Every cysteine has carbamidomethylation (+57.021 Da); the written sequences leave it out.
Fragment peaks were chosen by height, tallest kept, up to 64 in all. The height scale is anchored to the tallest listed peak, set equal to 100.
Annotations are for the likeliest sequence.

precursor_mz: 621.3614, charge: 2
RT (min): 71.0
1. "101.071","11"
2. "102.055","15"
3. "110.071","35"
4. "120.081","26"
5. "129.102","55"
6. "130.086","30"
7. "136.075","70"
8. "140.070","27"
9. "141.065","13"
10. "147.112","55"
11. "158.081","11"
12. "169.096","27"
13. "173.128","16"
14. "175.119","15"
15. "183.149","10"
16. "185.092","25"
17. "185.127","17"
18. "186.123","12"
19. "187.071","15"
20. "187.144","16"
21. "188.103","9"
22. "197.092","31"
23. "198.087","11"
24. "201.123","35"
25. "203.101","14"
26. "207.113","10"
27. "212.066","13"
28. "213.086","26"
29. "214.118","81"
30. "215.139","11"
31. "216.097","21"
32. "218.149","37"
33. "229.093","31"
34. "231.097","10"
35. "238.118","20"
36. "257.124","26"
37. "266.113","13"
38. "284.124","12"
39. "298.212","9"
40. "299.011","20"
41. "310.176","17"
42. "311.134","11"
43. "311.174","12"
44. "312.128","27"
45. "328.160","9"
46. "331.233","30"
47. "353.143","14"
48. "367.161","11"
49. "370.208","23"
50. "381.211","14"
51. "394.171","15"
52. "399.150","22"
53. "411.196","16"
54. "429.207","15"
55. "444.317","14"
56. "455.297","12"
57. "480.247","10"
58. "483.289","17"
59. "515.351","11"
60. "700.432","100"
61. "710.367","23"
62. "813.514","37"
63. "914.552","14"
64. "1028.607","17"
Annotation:
| m/z | ion |
|---|---|
| 147.112 | y1 |
| 218.149 | y2 |
| 331.233 | y3 |
| 444.317 | y4 |
| 515.351 | y5 |
| 700.432 | y7 |
| 813.514 | y8 |
| 1028.607 | y10 |
| 214.118 | b2 |
| 328.160 | b3 |
| 429.207 | b4 |
| 129.102 | y1-H2O |
| 130.086 | y1-NH3 |
| 201.123 | y2-NH3 |
| 197.092 | b2-NH3 |
| 311.134 | b3-NH3 |
| 411.196 | b4-H2O |
| 186.123 | a2 |
| 257.124 | internal GQA |
| 298.212 | internal ALL |
| 370.208 | internal IGQA |
| 101.071 | Q immonium |
Suggested sequence: VNNTIGQALLAK (0.99)
Theoretical neutral mass: 1240.7139 Da; Mass error: -4.6 ppm; Stretches of unproven order: V1-N2, G6-Q7

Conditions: Cleaved with trypsin. The fragmentation method was HCD, and the measurements were made on Q Exactive.